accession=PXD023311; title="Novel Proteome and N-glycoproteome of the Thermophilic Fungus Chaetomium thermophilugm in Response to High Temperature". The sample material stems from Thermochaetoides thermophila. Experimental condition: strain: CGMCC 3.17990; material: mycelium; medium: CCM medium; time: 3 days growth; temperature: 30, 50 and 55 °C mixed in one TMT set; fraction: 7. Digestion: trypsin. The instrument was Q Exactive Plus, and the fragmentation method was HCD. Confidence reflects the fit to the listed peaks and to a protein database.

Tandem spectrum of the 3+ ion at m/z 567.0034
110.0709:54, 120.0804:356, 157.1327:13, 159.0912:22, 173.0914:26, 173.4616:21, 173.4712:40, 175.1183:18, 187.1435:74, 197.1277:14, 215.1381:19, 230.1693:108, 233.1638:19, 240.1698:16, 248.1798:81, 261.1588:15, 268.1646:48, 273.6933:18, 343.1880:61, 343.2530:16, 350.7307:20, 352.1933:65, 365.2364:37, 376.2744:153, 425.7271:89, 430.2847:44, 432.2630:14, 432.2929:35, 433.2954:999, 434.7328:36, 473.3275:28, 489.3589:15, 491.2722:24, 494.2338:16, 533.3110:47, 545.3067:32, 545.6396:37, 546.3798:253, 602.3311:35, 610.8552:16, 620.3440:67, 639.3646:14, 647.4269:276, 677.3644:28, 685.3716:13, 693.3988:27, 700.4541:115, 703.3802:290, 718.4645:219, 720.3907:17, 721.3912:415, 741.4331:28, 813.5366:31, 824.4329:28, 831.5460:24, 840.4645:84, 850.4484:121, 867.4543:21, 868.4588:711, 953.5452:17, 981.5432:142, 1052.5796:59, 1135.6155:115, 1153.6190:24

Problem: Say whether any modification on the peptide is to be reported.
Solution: Yes - a TMT 6/10/11-plex tag on the N-terminus and a TMT 6/10/11-plex tag on K12.

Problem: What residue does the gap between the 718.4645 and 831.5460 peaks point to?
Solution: The gap comes to 113.0815. The residue that fits is leucine or isoleucine (L/I), residue mass 113.0841.

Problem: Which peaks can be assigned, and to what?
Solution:
376.2744  y1
433.2954  y2
546.3798  y3
273.6933  y3^2+
647.4269  y4
718.4645  y5
831.5460  y6
432.2630  b2
533.3110  b3
620.3440  b4
721.3912  b5
868.4588  b6
981.5432  b7
1052.5796  b8
1153.6190  b9
700.4541  y5-18
350.7307  y5-18^2+
813.5366  y6-18
602.3311  b4-18
703.3802  b5-18
850.4484  b6-18
1135.6155  b9-18
693.3988  a5
840.4645  a6
953.5452  a7
173.0914  AT internal
187.1435  TI-28 internal
197.1277  TI-18 internal
215.1381  TI internal
233.1638  FI-28 internal
261.1588  FI internal
120.0804  F immonium
230.1693  intact tag

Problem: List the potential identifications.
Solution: [+229.1629]-TTTSTFIATIGK[+229.1629]
Reliability: firm

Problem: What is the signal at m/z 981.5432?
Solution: The peak at m/z 981.5432 comes from b7, that is, the first 7 residues (TTTSTFI), charge 1+.